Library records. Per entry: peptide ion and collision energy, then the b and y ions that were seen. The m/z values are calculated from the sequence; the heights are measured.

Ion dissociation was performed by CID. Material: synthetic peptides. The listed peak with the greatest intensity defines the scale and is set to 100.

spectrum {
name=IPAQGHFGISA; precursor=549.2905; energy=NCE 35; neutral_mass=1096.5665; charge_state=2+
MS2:
177.087 | 8 (y2)
211.144 | 4 (b2)
282.181 | 3 (b3)
290.171 | 1 (y3)
347.193 | 3 (y4)
376.198 | 2 (b7^2)
404.709 | 31 (b8^2)
410.240 | 7 (b4)
444.222 | 4 (y9^2)
461.251 | 56 (b9^2)
492.749 | 100 (y10^2)
494.261 | 10 (y5)
504.767 | 56 (b10^2)
604.320 | 14 (b6)
688.341 | 6 (y7)
751.389 | 9 (b7)
808.410 | 18 (b8)
816.400 | 6 (y8)
887.437 | 14 (y9)
921.494 | 26 (b9)
984.490 | 11 (y10)
}

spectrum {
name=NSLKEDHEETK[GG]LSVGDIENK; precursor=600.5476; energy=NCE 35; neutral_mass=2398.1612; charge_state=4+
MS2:
202.082 | 2 (b2)
261.156 | 13 (y2)
275.468 | 2 (b7^3)
315.166 | 4 (b3)
338.169 | 1 (y6^2)
361.496 | 1 (b9^3)
387.703 | 4 (y7^2)
390.198 | 7 (y3)
406.223 | 2 (y10^3)
412.698 | 11 (b7^2)
431.219 | 5 (y8^2)
439.905 | 5 (y11^3)
443.261 | 4 (b4)
475.892 | 17 (b11^3)
477.220 | 21 (b8^2)
482.919 | 5 (y12^3)
487.761 | 14 (y9^2)
503.282 | 18 (y4)
513.586 | 14 (b12^3)
525.934 | 14 (y13^3)
541.741 | 31 (b9^2)
542.597 | 16 (b13^3)
571.620 | 4 (y14^3)
572.304 | 66 (b5)
575.620 | 56 (b14^3)
592.265 | 51 (b10^2)
609.962 | 1 (y15^3)
618.309 | 15 (y5)
632.969 | 7 (b16^3)
652.976 | 4 (y16^3)
659.354 | 5 (y11^2)
670.664 | 10 (b17^3)
675.331 | 100 (y6)
687.331 | 6 (b6)
695.675 | 11 (y17^3)
713.334 | 20 (b11^2)
713.678 | 18 (b18^3)
723.875 | 4 (y12^2)
733.369 | 9 (y18^3)
751.693 | 4 (b19^3)
762.380 | 24 (y19^3)
769.876 | 37 (b12^2)
774.399 | 30 (y7)
788.397 | 12 (y13^2)
813.392 | 14 (b13^2)
824.390 | 5 (b7)
856.926 | 2 (y14^2)
861.431 | 23 (y8)
862.926 | 10 (b14^2)
891.437 | 2 (b15^2)
914.440 | 1 (y15^2)
948.950 | 10 (b16^2)
953.432 | 3 (b8)
974.515 | 3 (y9)
1082.475 | 1 (b9)
}

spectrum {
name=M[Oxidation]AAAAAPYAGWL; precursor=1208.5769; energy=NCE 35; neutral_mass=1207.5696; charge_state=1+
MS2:
432.191 | 1 (b5)
446.240 | 1 (y4)
503.228 | 4 (b6)
706.356 | 100 (y6)
763.344 | 9 (b8)
777.393 | 27 (y7)
834.381 | 22 (b9)
848.430 | 5 (y8)
891.403 | 12 (b10)
919.467 | 6 (y9)
990.504 | 6 (y10)
1077.482 | 74 (b11)
}

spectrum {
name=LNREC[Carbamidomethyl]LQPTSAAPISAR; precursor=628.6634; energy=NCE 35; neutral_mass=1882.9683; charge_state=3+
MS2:
272.166 | 6 (y5^2)
307.685 | 2 (y6^2)
333.188 | 2 (y3)
384.235 | 3 (b3)
386.719 | 2 (y8^2)
393.700 | 3 (b6^2)
446.272 | 2 (y4)
457.729 | 41 (b7^2)
485.769 | 100 (y10^2)
506.256 | 4 (b8^2)
513.278 | 3 (b4)
543.325 | 75 (y5)
549.799 | 5 (y11^2)
556.779 | 21 (b9^2)
600.296 | 16 (b10^2)
606.341 | 3 (y12^2)
614.362 | 32 (y6)
635.814 | 5 (b11^2)
671.333 | 63 (b12^2)
673.309 | 5 (b5)
685.399 | 16 (y7)
686.356 | 6 (y13^2)
719.859 | 1 (b13^2)
750.877 | 1 (y14^2)
772.431 | 24 (y8)
786.393 | 9 (b6)
819.917 | 2 (b15^2)
828.928 | 4 (y15^2)
855.436 | 1 (b16^2)
873.479 | 6 (y9)
914.451 | 73 (b7)
970.532 | 44 (y10)
1341.658 | 2 (b12)
}

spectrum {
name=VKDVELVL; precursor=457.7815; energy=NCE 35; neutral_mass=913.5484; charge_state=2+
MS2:
132.102 | 7 (y1)
228.171 | 5 (b2)
231.170 | 14 (y2)
343.198 | 2 (b3)
344.254 | 8 (y3)
392.234 | 61 (b7^2)
442.266 | 11 (b4)
473.297 | 8 (y4)
571.309 | 13 (b5)
572.365 | 4 (y5)
684.393 | 36 (b6)
687.392 | 4 (y6)
783.461 | 100 (b7)
815.487 | 1 (y7)
}